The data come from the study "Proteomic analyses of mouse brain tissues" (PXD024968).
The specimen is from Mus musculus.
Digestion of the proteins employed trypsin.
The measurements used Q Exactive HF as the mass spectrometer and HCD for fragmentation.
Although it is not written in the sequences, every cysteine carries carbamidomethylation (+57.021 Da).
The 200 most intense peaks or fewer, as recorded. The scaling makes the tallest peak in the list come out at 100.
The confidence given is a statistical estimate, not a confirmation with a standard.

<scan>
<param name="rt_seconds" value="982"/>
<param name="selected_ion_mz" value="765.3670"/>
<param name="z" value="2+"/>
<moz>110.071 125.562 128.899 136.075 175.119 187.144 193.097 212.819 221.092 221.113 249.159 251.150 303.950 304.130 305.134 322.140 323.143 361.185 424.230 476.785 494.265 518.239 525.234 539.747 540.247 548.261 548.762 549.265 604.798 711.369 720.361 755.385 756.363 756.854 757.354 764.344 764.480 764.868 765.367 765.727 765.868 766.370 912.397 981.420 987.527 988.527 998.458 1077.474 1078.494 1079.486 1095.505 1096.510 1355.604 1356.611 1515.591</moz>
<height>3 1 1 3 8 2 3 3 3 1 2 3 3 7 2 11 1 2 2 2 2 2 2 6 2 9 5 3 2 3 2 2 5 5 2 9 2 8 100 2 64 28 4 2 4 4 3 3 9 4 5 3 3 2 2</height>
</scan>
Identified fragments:
175.119 y1
361.185 y3
998.458 y8
1095.505 y9
548.261 y9^2
604.798 y10^2
221.092 b2
322.140 b3
1355.604 b12
981.420 y8-NH3
1078.494 y9-NH3
539.747 y9-NH3^2
304.130 b3-H2O
193.097 a2
756.363 parent-H2O^2
756.854 parent-NH3^2
765.367 parent^2
110.071 imm. H
136.075 imm. Y
305.134 b3-H2O M+1
323.143 b3 M+1
540.247 y9-NH3^2 M+1
548.762 y9^2 M+1
549.265 y9^2 M+2
757.354 parent-NH3^2 M+1
765.868 parent^2 M+1
766.370 parent^2 M+2
1096.510 y9 M+1
1356.611 b12 M+1
Best match: GYTLPPHCSRGER
Reliability: very high
Mods: only the fixed ones | Calculated mass: 1528.7205 Da | Precursor error: -0.7 ppm | Intensity explained: 80% | Backbone bonds with an ion: 6 of 12 | Precursor neutral mass: 1528.719 Da